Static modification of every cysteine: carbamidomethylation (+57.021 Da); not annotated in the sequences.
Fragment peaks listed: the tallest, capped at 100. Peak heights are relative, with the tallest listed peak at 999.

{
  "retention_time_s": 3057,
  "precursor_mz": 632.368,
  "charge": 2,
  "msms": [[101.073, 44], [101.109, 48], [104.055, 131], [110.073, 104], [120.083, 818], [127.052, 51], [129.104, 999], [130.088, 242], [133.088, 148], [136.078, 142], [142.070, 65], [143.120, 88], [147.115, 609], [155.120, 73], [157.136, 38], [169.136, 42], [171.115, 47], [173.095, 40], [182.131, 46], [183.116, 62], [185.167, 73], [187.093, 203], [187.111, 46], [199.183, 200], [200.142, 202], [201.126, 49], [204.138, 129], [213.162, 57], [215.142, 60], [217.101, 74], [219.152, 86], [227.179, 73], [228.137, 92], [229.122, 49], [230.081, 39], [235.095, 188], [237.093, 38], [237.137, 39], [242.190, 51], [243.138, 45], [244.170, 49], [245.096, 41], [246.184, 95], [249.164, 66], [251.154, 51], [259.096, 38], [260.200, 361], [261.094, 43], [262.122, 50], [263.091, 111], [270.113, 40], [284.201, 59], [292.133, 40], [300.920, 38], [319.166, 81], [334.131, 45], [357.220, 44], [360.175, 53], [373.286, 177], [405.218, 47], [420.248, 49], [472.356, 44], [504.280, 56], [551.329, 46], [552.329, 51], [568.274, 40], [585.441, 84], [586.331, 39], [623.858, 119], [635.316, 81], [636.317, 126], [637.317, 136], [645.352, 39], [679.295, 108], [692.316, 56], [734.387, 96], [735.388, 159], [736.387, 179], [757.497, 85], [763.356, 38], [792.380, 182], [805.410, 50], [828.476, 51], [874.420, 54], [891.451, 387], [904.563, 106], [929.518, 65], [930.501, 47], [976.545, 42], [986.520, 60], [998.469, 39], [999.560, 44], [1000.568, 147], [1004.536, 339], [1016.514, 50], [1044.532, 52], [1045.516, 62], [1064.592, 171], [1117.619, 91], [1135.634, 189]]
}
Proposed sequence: KACFGDLVLIK (prob. 0.99)
PTMs: only the fixed ones | Formula: C58H98N14O15S | Calculated mass: 1262.7057 Da | Bonds covered: 9 of 10 | Precursor neutral mass: 1262.721 Da
Annotation: {"101.11": "a(1)", "120.08": "F immonium", "129.10": "y(1)-18", "130.09": "y(1)-17", "147.12": "y(1)", "182.13": "b(2)-18", "183.12": "b(2)-17", "185.17": "int(LV-28)", "199.18": "int(LI-28)", "200.14": "b(2)", "201.13": "int(DL-28)", "213.16": "int(LV)", "227.18": "int(LI)", "229.12": "int(DL)", "242.19": "y(2)-18", "260.20": "y(2)", "360.18": "b(3)", "373.29": "y(3)", "472.36": "y(4)", "585.44": "y(5)", "623.86": "parent-17^2", "679.30": "b(6)", "757.50": "y(7)", "792.38": "b(7)", "874.42": "b(8)-17", "891.45": "b(8)", "904.56": "y(8)", "976.55": "a(9)", "986.52": "b(9)-18", "1004.54": "b(9)", "1064.59": "y(9)", "1117.62": "b(10)", "1135.63": "y(10)"}

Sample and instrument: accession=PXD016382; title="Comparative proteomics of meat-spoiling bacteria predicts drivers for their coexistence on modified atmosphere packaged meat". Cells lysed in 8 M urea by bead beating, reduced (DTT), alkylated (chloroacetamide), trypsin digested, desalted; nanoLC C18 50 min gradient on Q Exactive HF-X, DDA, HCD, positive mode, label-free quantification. Recorded for this sample: material: bacterial cells; medium: meat simulation medium; time: exponential growth phase. The digest was prepared with trypsin. MS instrument: Q Exactive HF-X | fragmentation: HCD.